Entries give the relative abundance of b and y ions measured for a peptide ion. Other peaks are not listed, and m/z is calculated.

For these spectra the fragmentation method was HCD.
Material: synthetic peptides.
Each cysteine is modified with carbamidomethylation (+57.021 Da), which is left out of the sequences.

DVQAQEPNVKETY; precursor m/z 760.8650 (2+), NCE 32
m/z: 343.161; Int: 100.0 "b3"
m/z: 850.430; Int: 86.5 "y7"
m/z: 215.103; Int: 63.5 "b2"
m/z: 540.266; Int: 62.3 "y4"
m/z: 414.198; Int: 50.7 "b4"
m/z: 182.081; Int: 30.5 "y1"
m/z: 283.129; Int: 27.7 "y2"
m/z: 1178.569; Int: 23.3 "y10"
m/z: 639.335; Int: 20.6 "y5"
m/z: 671.299; Int: 20.2 "b6"
m/z: 979.473; Int: 14.1 "y8"
m/z: 1107.532; Int: 8.9 "y9"
m/z: 542.257; Int: 8.5 "b5"
m/z: 981.464; Int: 7.7 "b9"
m/z: 753.378; Int: 7.1 "y6"
m/z: 1238.601; Int: 5.5 "b11"
m/z: 425.719; Int: 4.6 "y7++"
m/z: 554.269; Int: 4.0 "y9++"
m/z: 412.171; Int: 2.6 "y3"
m/z: 653.817; Int: 2.6 "y11++"
m/z: 1306.627; Int: 2.4 "y11"

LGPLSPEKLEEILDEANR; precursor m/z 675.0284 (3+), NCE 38
m/z: 604.269; Int: 100.0 "y5"
m/z: 717.353; Int: 87.6 "y6"
m/z: 489.242; Int: 72.6 "y4"
m/z: 1088.522; Int: 45.6 "y9"
m/z: 1201.606; Int: 41.7 "y10"
m/z: 830.437; Int: 37.2 "y7"
m/z: 360.199; Int: 32.3 "y3"
m/z: 959.479; Int: 31.6 "y8"
m/z: 175.119; Int: 28.6 "y1"
m/z: 268.166; Int: 28.1 "b3"
m/z: 778.402; Int: 26.9 "y13++"
m/z: 821.918; Int: 24.9 "y14++"
m/z: 1193.641; Int: 19.3 "b11"
m/z: 468.282; Int: 18.0 "b5"
m/z: 665.354; Int: 17.0 "y11++"
m/z: 171.113; Int: 11.0 "b2"
m/z: 597.324; Int: 10.4 "b11++"
m/z: 955.497; Int: 9.3 "y17++"
m/z: 1329.701; Int: 9.3 "y11"
m/z: 289.162; Int: 8.5 "y2"
m/z: 245.124; Int: 5.7 "y4++"
m/z: 694.377; Int: 5.3 "b7"
m/z: 878.460; Int: 4.8 "y15++"
m/z: 1458.743; Int: 4.7 "y12"
m/z: 381.250; Int: 4.1 "b4"

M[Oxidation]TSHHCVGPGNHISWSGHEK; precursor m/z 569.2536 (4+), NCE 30
m/z: 830.379; Int: 100.0 "y7"
m/z: 703.334; Int: 36.2 "y13++"
m/z: 666.272; Int: 33.8 "b12++"
m/z: 675.975; Int: 27.7 "y18+++"
m/z: 597.743; Int: 27.5 "b11++"
m/z: 444.517; Int: 21.5 "b12+++"
m/z: 385.639; Int: 18.4 "b6++"
m/z: 943.463; Int: 15.6 "y8"
m/z: 601.278; Int: 15.6 "y16+++"
m/z: 743.347; Int: 15.0 "y6"
m/z: 674.823; Int: 15.0 "y12++"
m/z: 709.657; Int: 9.0 "y19+++"
m/z: 901.413; Int: 6.9 "y16++"
m/z: 147.113; Int: 6.4 "y1"